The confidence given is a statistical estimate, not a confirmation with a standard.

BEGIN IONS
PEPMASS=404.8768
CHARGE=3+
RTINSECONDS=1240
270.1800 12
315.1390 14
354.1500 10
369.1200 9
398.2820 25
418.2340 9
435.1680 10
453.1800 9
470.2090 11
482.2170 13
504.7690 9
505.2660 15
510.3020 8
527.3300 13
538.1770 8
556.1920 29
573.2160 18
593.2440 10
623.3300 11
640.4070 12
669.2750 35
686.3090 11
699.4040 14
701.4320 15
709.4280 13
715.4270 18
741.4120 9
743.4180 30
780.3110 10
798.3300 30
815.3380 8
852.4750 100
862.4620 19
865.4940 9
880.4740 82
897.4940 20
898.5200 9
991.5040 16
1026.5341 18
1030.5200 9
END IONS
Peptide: RLKELCHQW (confidence 99%)
Modified residues: none
Formula: C54H85N17O13S
Calculated monoisotopic mass: 1211.6233 Da
Protein: Zinc finger protein with KRAB and SCAN domains 1 (ZKSCAN1, P17029)
Organism: Homo sapiens
Order not fixed by the main ion series: R1-K3
Peak annotations:
852.48: a7
880.47: b7
669.28: y5-NH3
743.42: b6
798.33: y6-NH3
556.19: y4-NH3
398.28: b3
862.46: b7-H2O
715.43: a6
573.22: y4
991.50: b8-NH3
315.14: y2-H2O
482.22: int. LCHQ
527.33: b4
640.41: b5
686.31: y5
470.21: y3
354.15: int. LCH
453.18: y3-NH3
504.77: b8(2+)
510.30: b4-NH3
815.34: y6

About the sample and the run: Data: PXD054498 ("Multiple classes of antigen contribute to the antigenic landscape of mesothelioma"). The biological source of the sample is Homo sapiens. Conditions of this sample: material: pleural effusion cells; clinical group: epithelioid malignant pleural mesothelioma; extract: HLA class I peptides (W6/32 immunoprecipitation). Peptides analyzed as is, no protease digest. Run on Bruker Daltonics timsTOF series.